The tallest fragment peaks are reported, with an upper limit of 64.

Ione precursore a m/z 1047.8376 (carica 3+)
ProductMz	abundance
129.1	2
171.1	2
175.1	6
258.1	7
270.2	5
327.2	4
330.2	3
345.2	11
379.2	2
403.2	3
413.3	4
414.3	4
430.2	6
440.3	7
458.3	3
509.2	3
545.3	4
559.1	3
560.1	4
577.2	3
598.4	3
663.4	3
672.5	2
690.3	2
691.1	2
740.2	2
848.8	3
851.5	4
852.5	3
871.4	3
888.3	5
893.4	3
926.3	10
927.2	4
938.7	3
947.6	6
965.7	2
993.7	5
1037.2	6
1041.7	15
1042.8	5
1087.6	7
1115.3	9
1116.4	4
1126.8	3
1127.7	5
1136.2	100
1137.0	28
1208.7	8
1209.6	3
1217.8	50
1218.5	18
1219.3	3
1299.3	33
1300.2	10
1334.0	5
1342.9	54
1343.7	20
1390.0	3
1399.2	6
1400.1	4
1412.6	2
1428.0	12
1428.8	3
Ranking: {"SSLGLSYYPTSSTSSVSSSSSSPSSWLTRR": 0.90}
Theoretical neutral mass: 3140.4898 Da
Precursor error: +0.4 ppm
Explained intensity: 54%
Bonds covered: 8 of 29
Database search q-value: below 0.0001
Protein's organism: Mus musculus
Measured neutral mass: 3140.491 Da
Residues whose order the peaks leave open: S1-L3, S6-Y7, S12-R30
Peak assignments: 993.7 -> y19++; 1037.2 -> y20++; 1087.6 -> y21++; 1136.2 -> y22++; 1217.8 -> y23++; 1342.9 -> y25++; 1399.2 -> y26++; 1428.0 -> y27++; 345.2 -> b4; 458.3 -> b5; 871.4 -> b8; 270.2 -> b3-H2O; 327.2 -> b4-H2O; 440.3 -> b5-H2O; 690.3 -> b7-H2O; 1299.3 -> y24++ or b26++

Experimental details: Proteins were subjected to digestion with trypsin. Spectra were recorded on Orbitrap Fusion using HCD fragmentation. Expect fragment mass errors of up to 0.5 m/z.